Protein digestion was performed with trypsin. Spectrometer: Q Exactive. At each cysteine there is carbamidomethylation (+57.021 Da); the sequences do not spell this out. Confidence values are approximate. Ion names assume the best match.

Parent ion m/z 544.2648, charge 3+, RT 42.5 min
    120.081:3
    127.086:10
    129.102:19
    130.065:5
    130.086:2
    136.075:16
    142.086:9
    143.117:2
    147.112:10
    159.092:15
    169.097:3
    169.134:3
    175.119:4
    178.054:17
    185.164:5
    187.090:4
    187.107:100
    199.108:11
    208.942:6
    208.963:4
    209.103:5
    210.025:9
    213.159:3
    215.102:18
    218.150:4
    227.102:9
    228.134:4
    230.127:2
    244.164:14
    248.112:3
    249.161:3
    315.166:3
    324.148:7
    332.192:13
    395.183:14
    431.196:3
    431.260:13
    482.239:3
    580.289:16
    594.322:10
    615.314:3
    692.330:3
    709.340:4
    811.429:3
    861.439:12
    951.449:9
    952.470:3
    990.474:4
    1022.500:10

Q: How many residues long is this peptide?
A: Peptide length = 14 residues.

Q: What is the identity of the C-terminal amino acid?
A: K, lysine.

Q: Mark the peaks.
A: 147.112 [y1 +K] | 218.150 [y2 +A] | 332.192 [y3 +N] | 431.260 [y4 +V] | 594.322 [y5 +Y] | 1022.500 [y9] | 580.289 [y10²⁺ +H] | 215.102 [b2 +DV] | 129.102 [y1-H2O] | 130.086 [y1-NH3] | 315.166 [y3-NH3] | 187.107 [a2] | 209.103 [int(HA)] | 395.183 [int(AWH)] | 136.075 [Imm-Y] | 159.092 [Imm-W]

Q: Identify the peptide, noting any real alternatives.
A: DVAWHAGNWYVNAK (confident, 99%)

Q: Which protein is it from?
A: N-acetylmuramoyl-L-alanine amidase (RAM_03850, A0A9R0NRJ0), residues 311 to 324.

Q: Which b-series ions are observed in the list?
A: b2.

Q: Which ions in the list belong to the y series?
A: y1, y2, y3, y4, y5, y9 and y10.